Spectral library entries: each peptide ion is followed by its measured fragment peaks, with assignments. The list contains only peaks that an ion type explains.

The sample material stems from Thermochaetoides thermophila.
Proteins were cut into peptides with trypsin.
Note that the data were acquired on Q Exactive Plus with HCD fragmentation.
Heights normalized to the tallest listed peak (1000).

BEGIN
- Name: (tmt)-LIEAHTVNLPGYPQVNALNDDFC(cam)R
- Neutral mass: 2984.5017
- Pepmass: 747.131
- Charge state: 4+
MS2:
mz 136.075 intens 257 (imm Y)
mz 175.119 intens 87 (y(1))
mz 198.123 intens 71 (internal-PQ-CO)
mz 226.118 intens 368 (internal-PQ)
mz 230.170 intens 69 (tag ion)
mz 325.186 intens 73 (internal-NLP)
mz 397.241 intens 86 (b(5)(2+))
mz 438.760 intens 95 (b(6)-H2O(2+))
mz 439.229 intens 78 (internal-PQVN)
mz 447.765 intens 161 (b(6)(2+))
mz 482.217 intens 175 (y(3))
mz 488.294 intens 93 (b(7)-H2O(2+))
mz 497.299 intens 98 (b(7)(2+))
mz 510.266 intens 79 (internal-PQVNA)
mz 545.315 intens 91 (b(8)-H2O(2+))
mz 554.320 intens 696 (b(8)(2+))
mz 585.380 intens 71 (b(3))
mz 597.245 intens 172 (y(4))
mz 601.858 intens 76 (b(9)-H2O(2+))
mz 610.862 intens 1000 (b(9)(2+))
mz 656.416 intens 109 (b(4))
mz 679.388 intens 72 (b(11)-NH3(2+))
mz 687.900 intens 528 (b(11)(2+))
mz 712.272 intens 136 (y(5))
mz 769.431 intens 471 (b(12)(2+))
mz 793.479 intens 80 (b(5))
mz 826.313 intens 492 (y(6))
mz 881.987 intens 92 (b(14)(2+))
mz 939.398 intens 360 (y(7))
mz 1010.434 intens 208 (y(8))
mz 1107.450 intens 86 (y(9)-NH3)
mz 1107.633 intens 103 (b(8))
mz 1124.477 intens 421 (y(9))
mz 1220.719 intens 174 (b(9))
mz 1223.546 intens 161 (y(10))
END
How sure: very high

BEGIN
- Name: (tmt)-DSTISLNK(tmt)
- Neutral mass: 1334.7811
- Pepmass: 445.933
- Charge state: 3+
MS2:
mz 173.128 intens 237 (internal-IS-CO)
mz 183.112 intens 28 (internal-IS-H2O)
mz 201.123 intens 64 (internal-IS)
mz 230.169 intens 276 (tag ion)
mz 345.196 intens 79 (b(1))
mz 376.274 intens 353 (y(1))
mz 404.233 intens 33 (a(2))
mz 432.228 intens 148 (b(2))
mz 473.291 intens 150 (y(2)-NH3)
mz 490.317 intens 1000 (y(2))
mz 505.281 intens 202 (a(3))
mz 515.265 intens 214 (b(3)-H2O)
mz 533.275 intens 964 (b(3))
mz 603.401 intens 198 (y(3))
mz 618.364 intens 137 (a(4))
mz 628.347 intens 38 (b(4)-H2O)
mz 646.360 intens 335 (b(4))
mz 672.422 intens 29 (y(4)-H2O)
mz 673.407 intens 42 (y(4)-NH3)
mz 690.434 intens 264 (y(4))
mz 705.396 intens 58 (a(5))
mz 715.380 intens 414 (b(5)-H2O)
mz 733.391 intens 372 (b(5))
END
How sure: very high

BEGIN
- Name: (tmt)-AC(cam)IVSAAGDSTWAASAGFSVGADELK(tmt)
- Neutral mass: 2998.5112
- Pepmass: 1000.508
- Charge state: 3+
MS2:
mz 159.091 intens 706 (imm W)
mz 230.170 intens 209 (tag ion)
mz 376.273 intens 448 (y(1))
mz 574.323 intens 123 (b(3))
mz 618.401 intens 391 (y(3))
mz 673.393 intens 418 (b(4))
mz 733.430 intens 188 (y(4))
mz 804.464 intens 239 (y(5))
mz 861.485 intens 1000 (y(6))
mz 902.493 intens 304 (b(7))
mz 960.551 intens 319 (y(7))
mz 1047.588 intens 528 (y(8))
mz 1074.539 intens 248 (b(9))
mz 1161.575 intens 136 (b(10))
mz 1194.652 intens 314 (y(9))
mz 1244.608 intens 374 (b(11)-H2O)
mz 1251.671 intens 450 (y(10))
mz 1262.626 intens 440 (b(11))
mz 1322.710 intens 165 (y(11))
mz 1409.741 intens 148 (y(12))
mz 1448.687 intens 127 (b(12))
mz 1519.744 intens 130 (b(13))
END
How sure: very high

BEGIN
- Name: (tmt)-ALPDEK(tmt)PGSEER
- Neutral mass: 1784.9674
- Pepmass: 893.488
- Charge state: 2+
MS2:
mz 175.118 intens 396 (y(1))
mz 230.169 intens 679 (tag ion)
mz 301.206 intens 672 (b(1))
mz 304.160 intens 295 (y(2))
mz 414.291 intens 844 (b(2))
mz 626.368 intens 551 (b(4))
mz 674.308 intens 355 (y(6))
mz 686.849 intens 297 (y(10)(2+))
mz 884.980 intens 997 (precursor-NH3(2+))
mz 1160.607 intens 542 (y(8))
mz 1372.689 intens 1000 (y(10))
END
How sure: very high